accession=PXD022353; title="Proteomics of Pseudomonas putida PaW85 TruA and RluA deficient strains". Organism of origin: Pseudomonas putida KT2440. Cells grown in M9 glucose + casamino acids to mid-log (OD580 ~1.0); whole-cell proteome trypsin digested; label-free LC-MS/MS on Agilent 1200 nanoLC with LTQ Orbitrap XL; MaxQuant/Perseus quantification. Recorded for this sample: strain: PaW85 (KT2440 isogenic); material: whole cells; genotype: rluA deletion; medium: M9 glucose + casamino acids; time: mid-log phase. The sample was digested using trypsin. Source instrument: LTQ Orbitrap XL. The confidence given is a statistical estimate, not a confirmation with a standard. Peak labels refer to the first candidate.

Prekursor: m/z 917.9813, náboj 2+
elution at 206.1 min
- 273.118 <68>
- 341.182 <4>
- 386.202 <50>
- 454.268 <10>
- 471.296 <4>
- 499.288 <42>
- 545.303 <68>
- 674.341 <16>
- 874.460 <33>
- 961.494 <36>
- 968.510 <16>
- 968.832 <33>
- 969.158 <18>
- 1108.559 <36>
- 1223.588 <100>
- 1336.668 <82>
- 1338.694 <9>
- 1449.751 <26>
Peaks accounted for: {"545.303": "y5", "674.341": "y6 +E", "1108.559": "y10", "1223.588": "y11 +D", "1336.668": "y12 +I", "1449.751": "y13 +L", "273.118": "b3 +SGQ", "386.202": "b4 +L", "499.288": "b5 +L", "874.460": "b8 +IDF", "961.494": "b9 +S"}
Proposed sequence: SGQLLIDFSSLEPTATR - secure, 99%
Elemental formula: C80H131N21O28
Explained intensity: 86%
Bonds covered: 9 of 16
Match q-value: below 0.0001
Precursor neutral mass: 1833.948 Da